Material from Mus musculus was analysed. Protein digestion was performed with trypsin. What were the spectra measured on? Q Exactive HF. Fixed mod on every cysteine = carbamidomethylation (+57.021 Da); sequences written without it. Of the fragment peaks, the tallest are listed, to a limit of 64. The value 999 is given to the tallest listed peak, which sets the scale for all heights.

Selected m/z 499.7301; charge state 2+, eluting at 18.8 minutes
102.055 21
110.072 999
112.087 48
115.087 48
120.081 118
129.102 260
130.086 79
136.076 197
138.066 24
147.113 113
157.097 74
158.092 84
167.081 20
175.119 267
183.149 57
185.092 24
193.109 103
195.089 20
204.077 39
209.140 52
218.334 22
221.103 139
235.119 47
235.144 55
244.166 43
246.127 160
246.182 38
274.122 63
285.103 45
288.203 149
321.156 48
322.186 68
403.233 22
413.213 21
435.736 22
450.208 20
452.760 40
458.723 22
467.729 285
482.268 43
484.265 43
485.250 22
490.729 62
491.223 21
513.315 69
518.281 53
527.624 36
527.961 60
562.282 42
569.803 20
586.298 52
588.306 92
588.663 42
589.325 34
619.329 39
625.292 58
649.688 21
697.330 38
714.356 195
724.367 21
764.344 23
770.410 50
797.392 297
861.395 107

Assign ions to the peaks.
y1 175.119 | y3 485.250 | y4 586.298 | y5 714.356 | y6 861.395 | b2 285.103 | y1-NH3 158.092 | y2-NH3 321.156 | y5-NH3 697.330 | y6-CH4SO 797.392 | b2-CH4SO 221.103 | b4-CH4SO 450.208 | prec-CH4SO^2 467.729 | prec-H2O^2 490.729 | H immonium 110.072 | R-NH3 immonium 112.087 | F immonium 120.081 | Y immonium 136.076

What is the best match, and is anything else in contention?
HM[Oxidation]QTFYR
Assignment confidence: firm, 99%

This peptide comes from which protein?
Lariat debranching enzyme (Dbr1, Q923B1), residues 60 to 66.

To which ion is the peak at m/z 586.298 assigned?
m/z 586.298, ion y4, the last 4 residues (TFYR), charge 1+.

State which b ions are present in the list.
b2.

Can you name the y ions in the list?
y1, y3, y4, y5 and y6.